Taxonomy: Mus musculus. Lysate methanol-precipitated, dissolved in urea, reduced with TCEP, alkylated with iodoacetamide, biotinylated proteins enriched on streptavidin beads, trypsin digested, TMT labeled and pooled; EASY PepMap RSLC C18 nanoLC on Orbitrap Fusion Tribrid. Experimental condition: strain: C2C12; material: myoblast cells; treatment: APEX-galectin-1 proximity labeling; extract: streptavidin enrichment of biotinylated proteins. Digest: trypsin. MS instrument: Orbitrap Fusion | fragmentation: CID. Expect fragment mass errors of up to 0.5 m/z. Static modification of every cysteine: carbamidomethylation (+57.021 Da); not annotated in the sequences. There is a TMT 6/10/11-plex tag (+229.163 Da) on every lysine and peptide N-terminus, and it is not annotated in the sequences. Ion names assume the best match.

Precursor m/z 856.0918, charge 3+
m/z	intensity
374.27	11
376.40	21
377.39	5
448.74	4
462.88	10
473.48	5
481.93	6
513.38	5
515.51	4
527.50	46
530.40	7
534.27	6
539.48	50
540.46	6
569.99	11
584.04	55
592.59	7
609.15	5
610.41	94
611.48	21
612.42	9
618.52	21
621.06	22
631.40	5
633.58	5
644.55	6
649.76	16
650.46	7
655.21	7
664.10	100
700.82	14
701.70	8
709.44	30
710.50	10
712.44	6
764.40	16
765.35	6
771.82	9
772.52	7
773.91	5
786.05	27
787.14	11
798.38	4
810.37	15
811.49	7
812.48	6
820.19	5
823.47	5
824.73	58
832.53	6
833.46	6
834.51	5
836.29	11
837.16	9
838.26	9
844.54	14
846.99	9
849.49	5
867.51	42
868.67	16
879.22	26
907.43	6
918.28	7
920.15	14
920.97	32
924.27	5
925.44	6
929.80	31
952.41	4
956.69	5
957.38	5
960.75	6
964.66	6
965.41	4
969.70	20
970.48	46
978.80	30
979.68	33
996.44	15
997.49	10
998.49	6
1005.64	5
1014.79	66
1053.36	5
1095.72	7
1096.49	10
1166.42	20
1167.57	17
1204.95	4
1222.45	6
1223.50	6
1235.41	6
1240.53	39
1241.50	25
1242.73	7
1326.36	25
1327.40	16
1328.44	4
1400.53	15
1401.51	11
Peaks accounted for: 376.40 = y1 +K; 539.48 = y2 +Y; 610.41 = y3 +A; 709.44 = y4 +V; 810.37 = y5 +T; 867.51 = y6 +G; 996.44 = y7 +E; 1240.53 = y9 +PF; 621.06 = y9(2+); 1400.53 = y10 +C; 700.82 = y10(2+); 970.48 = y14(2+); 530.40 = b3 +GWG; 764.40 = b5 +PH; 462.88 = b6(2+) +C; 1053.36 = b7 +E; 527.50 = b7(2+); 1166.42 = b8 +I; 584.04 = b8(2+); 664.10 = b9(2+) +C; 712.44 = b10(2+) +P; 786.05 = b11(2+) +F; 879.22 = b13(2+) +EG; 929.80 = b14(2+) +T; 978.80 = b15(2+) +V; 1014.79 = b16(2+) +A; 1096.49 = b17(2+) +Y; 849.49 = y6-H2O; 377.39 = y1 M+1; 540.46 = y2 M+1; 611.48 = y3 M+1; 710.50 = y4 M+1; 765.35 = b5 M+1; 811.49 = y5 M+1; 868.67 = y6 M+1; 997.49 = y7 M+1; 1167.57 = b8 M+1; 1241.50 = y9 M+1; 1401.51 = y10 M+1
Call: GWGPHCEICPFEGTVAYK, 0.99
PTMs: only the fixed ones
Chemical formula: C111[13C]8H174N26[15N]2O31S2
Precursor error: -0.6 ppm
Intensity explained: 64%
From protein: Fibrillin-1 (Fbn1, Q61554)
Organism: Mus musculus